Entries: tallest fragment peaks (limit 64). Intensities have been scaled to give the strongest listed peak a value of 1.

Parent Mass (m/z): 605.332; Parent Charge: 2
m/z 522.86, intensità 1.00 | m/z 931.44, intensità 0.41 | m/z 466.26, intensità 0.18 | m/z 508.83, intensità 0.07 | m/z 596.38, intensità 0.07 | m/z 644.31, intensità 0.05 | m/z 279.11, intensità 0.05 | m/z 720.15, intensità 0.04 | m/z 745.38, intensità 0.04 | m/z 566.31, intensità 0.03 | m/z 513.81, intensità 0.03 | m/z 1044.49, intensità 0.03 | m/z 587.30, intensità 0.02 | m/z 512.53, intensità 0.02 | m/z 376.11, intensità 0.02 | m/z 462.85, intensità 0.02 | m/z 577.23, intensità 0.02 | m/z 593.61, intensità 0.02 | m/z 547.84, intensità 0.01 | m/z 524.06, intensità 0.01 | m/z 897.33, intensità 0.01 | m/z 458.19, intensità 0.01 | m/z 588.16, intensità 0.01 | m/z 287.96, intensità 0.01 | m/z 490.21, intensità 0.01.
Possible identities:
1. [TMT6plex]-IDSVTGEIF - very strong
Elemental formula: C52[13C]4H89N10[15N]O18 | Calculated mass: 1208.6492 Da | From protein: Cadherin-17 (Cdh17, Q9R100) | Residues: 611-619 | Organism: Mus musculus | Residues whose order the peaks leave open: I1-D2, S3-V4, G6-E7
Peak annotations: 931.44 [b7]; 466.26 [b7^2]; 596.38 [precursor-H2O^2]; 644.31 [b4]; 279.11 [y2]; 745.38 [b5]; 566.31 [y5]; 1044.49 [b8]; 458.19 [b2]

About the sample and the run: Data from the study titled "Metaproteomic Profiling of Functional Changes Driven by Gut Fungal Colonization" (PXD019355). The sample under study is from Mus musculus. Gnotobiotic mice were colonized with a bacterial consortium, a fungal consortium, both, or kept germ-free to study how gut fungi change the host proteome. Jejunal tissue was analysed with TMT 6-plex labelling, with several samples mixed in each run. Experimental condition: material: jejunal tissue. Proteins were digested with trypsin. Mass spectrometer: Orbitrap Fusion Lumos. Fragmentation method: CID. MS2 resolution: low (0.5 m/z tolerance).